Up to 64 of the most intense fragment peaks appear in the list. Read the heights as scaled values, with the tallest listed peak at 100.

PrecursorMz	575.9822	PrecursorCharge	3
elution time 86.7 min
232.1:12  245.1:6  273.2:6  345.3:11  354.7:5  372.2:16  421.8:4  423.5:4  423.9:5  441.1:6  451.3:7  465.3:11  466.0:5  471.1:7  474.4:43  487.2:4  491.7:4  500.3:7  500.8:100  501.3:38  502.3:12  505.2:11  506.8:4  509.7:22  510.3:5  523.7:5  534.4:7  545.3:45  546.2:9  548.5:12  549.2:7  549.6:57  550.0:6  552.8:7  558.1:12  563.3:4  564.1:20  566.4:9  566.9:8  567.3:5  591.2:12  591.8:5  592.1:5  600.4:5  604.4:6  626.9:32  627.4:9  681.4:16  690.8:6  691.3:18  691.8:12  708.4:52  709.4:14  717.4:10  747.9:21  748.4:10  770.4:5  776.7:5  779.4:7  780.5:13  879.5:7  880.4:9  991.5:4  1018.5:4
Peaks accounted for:
232.1	y2
345.3	y3
545.3	y5
273.2	y5²⁺
708.4	y6
354.7	y6²⁺
779.4	y7
880.4	y8
505.2	y9²⁺
604.4	b3
717.4	b4
1018.5	b7
509.7	b7²⁺
591.2	b8²⁺
626.9	b9²⁺
691.8	b10²⁺
747.9	b11²⁺
465.3	b6-H2O²⁺
500.8	b7-H2O²⁺
474.4	y4 or b6²⁺
546.2	y5+i
709.4	y6+i
Interpretation: [+304.2071]-ALDLETAYAELGR
Confidence: 0.99
Mods: a TMTpro tag on the N-terminus
Precursor mass error: -1.3 ppm
Share of listed intensity explained: 53%
Bonds covered: 9 of 12
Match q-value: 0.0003
From protein: ATPase component of ABC transporter (KY5_0005c, A0A291QNM4)
Species: Streptomyces formicae
Residues the ladder does not order: A1-D3, G12-R13

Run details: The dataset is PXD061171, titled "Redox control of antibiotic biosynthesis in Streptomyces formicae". Sample organism: Streptomyces formicae. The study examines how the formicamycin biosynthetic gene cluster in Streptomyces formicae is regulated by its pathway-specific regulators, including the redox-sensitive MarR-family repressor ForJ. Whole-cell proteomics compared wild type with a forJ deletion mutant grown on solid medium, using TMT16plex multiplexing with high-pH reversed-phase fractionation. Experimental condition: material: whole-cell biomass; medium: SFM agar; time: 5 days growth. Proteolysis: trypsin. Instrument: Orbitrap Eclipse, CID. The fragment scans are low resolution (about ±0.5 m/z).